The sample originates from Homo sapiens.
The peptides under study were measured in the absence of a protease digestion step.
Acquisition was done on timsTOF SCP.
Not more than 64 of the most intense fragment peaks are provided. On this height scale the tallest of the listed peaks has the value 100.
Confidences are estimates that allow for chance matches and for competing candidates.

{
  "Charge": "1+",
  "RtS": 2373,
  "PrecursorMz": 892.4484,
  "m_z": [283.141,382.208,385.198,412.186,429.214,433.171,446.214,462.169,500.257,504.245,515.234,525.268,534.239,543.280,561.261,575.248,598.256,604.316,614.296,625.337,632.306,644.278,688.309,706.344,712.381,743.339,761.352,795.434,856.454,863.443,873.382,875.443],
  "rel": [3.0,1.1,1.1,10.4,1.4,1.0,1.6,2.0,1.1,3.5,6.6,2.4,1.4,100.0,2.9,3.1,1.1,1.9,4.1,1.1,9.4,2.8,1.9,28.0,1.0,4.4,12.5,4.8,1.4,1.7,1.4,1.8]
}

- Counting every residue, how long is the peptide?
  It contains 9 residues.

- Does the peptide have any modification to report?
  No.

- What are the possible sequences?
  VSYPGGAEL (confidence 99%)

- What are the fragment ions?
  [(543.280, "y6"), (706.344, "y7"), (504.245, "b5"), (561.261, "b6"), (632.306, "b7"), (761.352, "b8"), (525.268, "y6-H2O"), (429.214, "b4-H2O"), (614.296, "b7-H2O"), (743.339, "b8-H2O"), (604.316, "a7"), (283.141, "internal PGGA"), (412.186, "internal PGGAE")]

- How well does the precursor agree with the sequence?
  theoretical_mz=892.4411; error=+8.2 ppm.